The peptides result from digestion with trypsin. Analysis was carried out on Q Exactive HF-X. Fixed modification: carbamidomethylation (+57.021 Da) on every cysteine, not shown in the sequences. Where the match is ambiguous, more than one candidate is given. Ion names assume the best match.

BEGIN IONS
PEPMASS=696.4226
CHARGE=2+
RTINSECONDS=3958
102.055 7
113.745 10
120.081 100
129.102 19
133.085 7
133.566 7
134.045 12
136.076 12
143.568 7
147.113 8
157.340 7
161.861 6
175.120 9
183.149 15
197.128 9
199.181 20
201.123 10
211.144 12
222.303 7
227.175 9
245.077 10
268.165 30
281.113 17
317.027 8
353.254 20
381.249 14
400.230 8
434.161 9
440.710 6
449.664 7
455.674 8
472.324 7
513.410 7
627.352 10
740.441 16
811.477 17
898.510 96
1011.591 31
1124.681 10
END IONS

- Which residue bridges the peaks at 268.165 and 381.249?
  Taking the difference yields 113.084, in agreement with leucine or isoleucine (L/I), residue mass 113.084.

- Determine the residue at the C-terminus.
  R (arginine).

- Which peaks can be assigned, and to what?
  175.120 = y1; 268.165 = b3; 353.254 = a4; 381.249 = b4; 400.230 = y4; 627.352 = y6; 740.441 = y7; 811.477 = y8; 898.510 = y9; 1011.591 = y10; 1124.681 = y11

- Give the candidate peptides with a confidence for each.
  1. LGPLISALLNPGAR	99%